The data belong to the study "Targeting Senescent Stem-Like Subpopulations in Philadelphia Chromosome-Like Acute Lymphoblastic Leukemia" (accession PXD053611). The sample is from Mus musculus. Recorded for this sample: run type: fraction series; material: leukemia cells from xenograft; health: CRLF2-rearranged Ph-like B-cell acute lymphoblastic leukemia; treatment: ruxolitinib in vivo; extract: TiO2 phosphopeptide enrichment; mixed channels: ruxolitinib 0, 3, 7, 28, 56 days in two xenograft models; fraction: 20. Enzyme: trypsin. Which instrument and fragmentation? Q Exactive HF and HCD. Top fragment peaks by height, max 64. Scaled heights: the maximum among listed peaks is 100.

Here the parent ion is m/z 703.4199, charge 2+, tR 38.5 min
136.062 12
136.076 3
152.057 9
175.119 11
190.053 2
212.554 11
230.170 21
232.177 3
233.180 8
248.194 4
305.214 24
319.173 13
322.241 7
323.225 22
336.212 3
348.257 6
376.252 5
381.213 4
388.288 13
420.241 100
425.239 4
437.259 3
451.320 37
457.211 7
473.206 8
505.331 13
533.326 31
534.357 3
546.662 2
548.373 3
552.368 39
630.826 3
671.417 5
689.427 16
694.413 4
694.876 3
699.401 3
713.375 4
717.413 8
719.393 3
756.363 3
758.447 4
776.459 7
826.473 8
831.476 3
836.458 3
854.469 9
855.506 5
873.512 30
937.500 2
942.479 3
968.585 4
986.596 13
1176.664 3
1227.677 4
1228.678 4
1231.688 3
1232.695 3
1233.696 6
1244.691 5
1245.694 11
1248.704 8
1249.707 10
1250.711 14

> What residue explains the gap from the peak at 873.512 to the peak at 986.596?
Delta = 113.084; match: leucine or isoleucine (L/I) (residue mass 113.084).

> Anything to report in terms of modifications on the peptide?
Modified: yes (a TMTpro tag on the N-terminus and a TMTpro tag on K7).

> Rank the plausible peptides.
[TMTpro]-DLPSHTK[TMTpro]
Conf.: almost certain, 99%
Next best: nothing close

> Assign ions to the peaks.
305.21 cleaved tag, 420.24 b1+, 437.26 y5++, 451.32 y1+, 505.33 a2+, 533.33 b2+, 534.36 y2-H2O+, 552.37 y2+, 671.42 y3-H2O+, 689.43 y3+, 694.41 parent-H2O++, 699.40 b4-H2O+, 717.41 b4+, 758.45 y4-H2O+, 776.46 y4+, 826.47 a5+, 836.46 b5-H2O+, 854.47 b5+, 855.51 y5-H2O+, 873.51 y5+, 937.50 b6-H2O+, 968.59 y6-H2O+, 986.60 y6+